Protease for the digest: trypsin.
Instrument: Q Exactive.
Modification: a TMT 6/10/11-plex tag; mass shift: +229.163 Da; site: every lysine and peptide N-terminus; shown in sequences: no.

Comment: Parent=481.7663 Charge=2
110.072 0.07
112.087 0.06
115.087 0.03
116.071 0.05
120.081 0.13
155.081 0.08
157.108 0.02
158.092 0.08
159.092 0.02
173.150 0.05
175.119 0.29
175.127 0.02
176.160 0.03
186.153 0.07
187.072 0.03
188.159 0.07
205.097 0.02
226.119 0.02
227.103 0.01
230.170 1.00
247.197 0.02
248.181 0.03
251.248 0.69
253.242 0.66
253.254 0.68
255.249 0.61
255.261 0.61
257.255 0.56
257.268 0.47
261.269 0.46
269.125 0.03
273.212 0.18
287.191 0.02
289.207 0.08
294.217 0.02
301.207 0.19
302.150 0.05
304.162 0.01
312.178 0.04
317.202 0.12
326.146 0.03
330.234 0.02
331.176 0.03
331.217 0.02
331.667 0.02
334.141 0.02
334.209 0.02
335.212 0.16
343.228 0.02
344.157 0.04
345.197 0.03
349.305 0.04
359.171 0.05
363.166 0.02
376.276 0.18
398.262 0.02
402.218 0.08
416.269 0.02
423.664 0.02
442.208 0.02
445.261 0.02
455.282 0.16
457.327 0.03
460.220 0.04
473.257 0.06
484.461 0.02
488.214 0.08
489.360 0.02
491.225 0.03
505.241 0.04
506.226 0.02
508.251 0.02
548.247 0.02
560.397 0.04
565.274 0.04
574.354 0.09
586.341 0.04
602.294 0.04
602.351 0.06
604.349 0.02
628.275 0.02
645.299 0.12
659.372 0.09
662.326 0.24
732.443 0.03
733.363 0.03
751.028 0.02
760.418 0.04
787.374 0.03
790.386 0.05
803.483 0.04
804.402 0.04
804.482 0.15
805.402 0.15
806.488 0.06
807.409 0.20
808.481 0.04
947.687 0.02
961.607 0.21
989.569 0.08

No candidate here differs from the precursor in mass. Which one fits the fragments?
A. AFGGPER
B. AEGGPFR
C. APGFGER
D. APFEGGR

C = APGFGER. b and y ions matched to peaks: 6 for A, 4 for B, 11 for C and 6 for D.

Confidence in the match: 0.99
Explained peaks: immonium R-NH3 = 112.087, immonium F = 120.081, y1-H2O = 157.108, y1-NH3 = 158.092, y1 = 175.119, tag ion = 230.170, a1 = 273.212, b1 = 301.207, y2 = 304.162, y6(2+) = 331.667, y3-NH3 = 344.157, b2 = 398.262, b3 = 455.282, precursor-NH3(2+) = 473.257, y4-NH3 = 491.225, y4 = 508.251, y5-NH3 = 548.247, y5 = 565.274, a4 = 574.354, b4 = 602.351, y6-NH3 = 645.299, b5 = 659.372, y6 = 662.326